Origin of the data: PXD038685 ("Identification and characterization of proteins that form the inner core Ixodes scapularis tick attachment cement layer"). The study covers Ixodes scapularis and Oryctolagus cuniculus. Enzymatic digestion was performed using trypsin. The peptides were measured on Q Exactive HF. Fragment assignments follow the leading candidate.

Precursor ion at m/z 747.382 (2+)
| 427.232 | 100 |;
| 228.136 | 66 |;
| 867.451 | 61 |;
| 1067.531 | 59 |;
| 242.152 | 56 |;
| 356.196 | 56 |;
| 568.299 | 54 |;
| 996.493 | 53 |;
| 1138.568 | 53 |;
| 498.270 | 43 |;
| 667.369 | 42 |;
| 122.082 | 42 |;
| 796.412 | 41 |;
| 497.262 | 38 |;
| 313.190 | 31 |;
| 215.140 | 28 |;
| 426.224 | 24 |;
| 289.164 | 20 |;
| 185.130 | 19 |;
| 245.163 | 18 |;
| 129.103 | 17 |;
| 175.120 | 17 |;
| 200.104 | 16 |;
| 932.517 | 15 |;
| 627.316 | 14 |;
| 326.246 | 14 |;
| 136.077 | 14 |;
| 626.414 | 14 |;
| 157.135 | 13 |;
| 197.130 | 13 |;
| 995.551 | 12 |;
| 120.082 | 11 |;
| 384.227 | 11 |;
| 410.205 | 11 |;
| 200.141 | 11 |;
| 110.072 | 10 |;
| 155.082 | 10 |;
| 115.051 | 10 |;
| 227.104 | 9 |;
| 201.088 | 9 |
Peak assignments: y1 175.12; y2 289.16; y3 426.22; y4 497.26; y5 568.30; y6 667.37; y7 796.41; y8 867.45; y9 996.49; y10 1067.53; y11 1138.57; b1 115.05; b2 228.14; b3 356.20; b4 427.23; b5 498.27; b6 627.32; b4-NH3 410.21; a2 200.14; int QA 200.10; int AE 201.09; int LQ 242.15; int LQA 313.19; int LQAA 384.23; immonium H 110.07
First choice: [Carbamyl]-ALQAAEAEVAAHNR
Estimated probability: 90%
Formula: C61H100N22O22; Theoretical neutral mass: 1492.7383 Da; Species: Ixodes scapularis; Residues the ladder does not order: none